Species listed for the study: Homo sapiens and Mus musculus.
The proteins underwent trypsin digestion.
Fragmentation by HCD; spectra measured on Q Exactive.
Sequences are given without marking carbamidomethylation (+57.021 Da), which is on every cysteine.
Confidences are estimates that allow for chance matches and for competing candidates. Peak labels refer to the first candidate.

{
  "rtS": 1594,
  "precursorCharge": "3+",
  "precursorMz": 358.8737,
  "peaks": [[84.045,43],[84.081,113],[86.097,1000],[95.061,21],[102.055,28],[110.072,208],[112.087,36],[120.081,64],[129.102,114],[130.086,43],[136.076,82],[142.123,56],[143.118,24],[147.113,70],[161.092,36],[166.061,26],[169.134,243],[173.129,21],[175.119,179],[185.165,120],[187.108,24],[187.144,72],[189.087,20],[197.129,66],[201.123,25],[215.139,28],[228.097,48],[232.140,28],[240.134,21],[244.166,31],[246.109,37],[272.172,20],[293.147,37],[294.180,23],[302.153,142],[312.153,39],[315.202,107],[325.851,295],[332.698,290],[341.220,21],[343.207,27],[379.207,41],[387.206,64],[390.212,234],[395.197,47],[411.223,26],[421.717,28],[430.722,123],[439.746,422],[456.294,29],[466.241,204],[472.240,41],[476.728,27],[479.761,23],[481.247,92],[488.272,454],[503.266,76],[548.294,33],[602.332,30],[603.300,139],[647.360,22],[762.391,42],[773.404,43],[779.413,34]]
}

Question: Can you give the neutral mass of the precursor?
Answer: 1073.599 Da, found by subtracting 1.00728 from the m/z and multiplying the difference by 3.

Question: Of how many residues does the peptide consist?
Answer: It has 9 residues.

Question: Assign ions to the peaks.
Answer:
* 175.12 = y_1
* 332.70 = y_5(2+)
* 779.41 = y_6
* 390.21 = y_6(2+)
* 439.75 = y_7(2+)
* 488.27 = y_8(2+)
* 325.85 = y_8(3+)
* 197.13 = b_2
* 411.22 = b_4
* 548.29 = y_4-NH3
* 647.36 = y_5-NH3
* 762.39 = y_6-NH3
* 479.76 = y_8-NH3(2+)
* 169.13 = a_2
* 312.15 = PVD internal
* 112.09 = imm(R-NH3)
* 136.08 = imm(Y)

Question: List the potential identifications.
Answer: VPVDVAYRR (confident)
Likely interfering peptide: ITSGLHSFGR, charge 3, m/z 358.86; its peaks: b_2 215.14, y_2 232.14, y_3 379.21, y_4 466.24, y_5 603.30, y_7 773.40